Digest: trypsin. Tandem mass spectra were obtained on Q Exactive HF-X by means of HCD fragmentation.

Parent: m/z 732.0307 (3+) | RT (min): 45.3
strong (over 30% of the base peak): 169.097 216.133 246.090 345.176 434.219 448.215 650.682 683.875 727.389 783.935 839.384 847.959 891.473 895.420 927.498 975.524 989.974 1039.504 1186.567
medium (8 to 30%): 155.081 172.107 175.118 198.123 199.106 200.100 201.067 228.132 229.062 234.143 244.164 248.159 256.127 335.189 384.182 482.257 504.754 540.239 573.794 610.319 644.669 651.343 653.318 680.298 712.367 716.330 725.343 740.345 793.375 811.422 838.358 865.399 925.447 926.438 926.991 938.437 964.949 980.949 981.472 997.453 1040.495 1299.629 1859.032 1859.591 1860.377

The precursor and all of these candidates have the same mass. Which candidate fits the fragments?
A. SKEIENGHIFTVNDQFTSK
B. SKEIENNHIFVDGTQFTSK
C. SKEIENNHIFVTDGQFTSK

Pick A, SKEIENGHIFTVNDQFTSK. Tally of matched b and y ions: 15 for A, 8 for B and 8 for C.

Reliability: high, 99%
Marked peaks:
198.12	b(2)-H2O
199.11	b(2)-NH3
216.13	b(2)
234.14	y(2)
335.19	y(3)
345.18	b(3)
448.22	b(8)++
482.26	y(4)
504.75	b(9)++
610.32	y(5)
725.34	y(6)
740.35	b(7)-H2O
839.38	y(7)
895.42	b(8)
925.45	y(16)++
981.47	y(17)-NH3++
989.97	y(17)++
1039.50	y(9)
1186.57	y(10)